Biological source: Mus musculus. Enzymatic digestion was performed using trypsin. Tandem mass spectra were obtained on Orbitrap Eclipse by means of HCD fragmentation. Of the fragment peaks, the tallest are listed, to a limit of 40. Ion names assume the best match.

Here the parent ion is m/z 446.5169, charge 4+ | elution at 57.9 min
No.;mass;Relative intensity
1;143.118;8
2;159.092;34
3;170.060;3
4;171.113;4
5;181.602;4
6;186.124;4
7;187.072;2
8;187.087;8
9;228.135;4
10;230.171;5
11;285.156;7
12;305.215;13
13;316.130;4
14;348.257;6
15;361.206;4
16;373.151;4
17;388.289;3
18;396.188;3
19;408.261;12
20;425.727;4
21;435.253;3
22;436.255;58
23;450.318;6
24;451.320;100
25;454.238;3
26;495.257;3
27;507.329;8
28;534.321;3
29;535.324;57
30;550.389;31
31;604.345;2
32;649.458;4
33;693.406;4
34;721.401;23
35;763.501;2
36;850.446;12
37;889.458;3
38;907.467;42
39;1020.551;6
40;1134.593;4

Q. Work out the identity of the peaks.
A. 451.32 y1, 436.26 b1, 535.32 b2, 907.47 b5, 159.09 W immonium, 550.39 y2, 721.40 b3, 305.22 whole tag, 408.26 a1, 850.45 b4, 507.33 a2, 143.12 int. GL-CO, 285.16 int. GLN, 1020.55 b6, 228.14 int. LN, 316.13 int. WE, 693.41 a3, 171.11 int. GL, 1134.59 b7, 649.46 y3, 373.15 int. WEG, 889.46 b5-H2O, 187.07 int. EG, 763.50 y4

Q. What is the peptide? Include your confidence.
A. [+304.2071]-MVWEGLNVVK[+304.2071]
Confidence: 0.99

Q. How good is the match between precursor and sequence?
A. Referenced to the computed m/z of 446.5163, the error is +1.4 ppm.

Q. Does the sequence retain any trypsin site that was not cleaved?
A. The peptide contains none.

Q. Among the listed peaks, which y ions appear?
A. y1, y2, y3 and y4.

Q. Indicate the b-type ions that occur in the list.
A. b1, b2, b3, b4, b5, b6 and b7.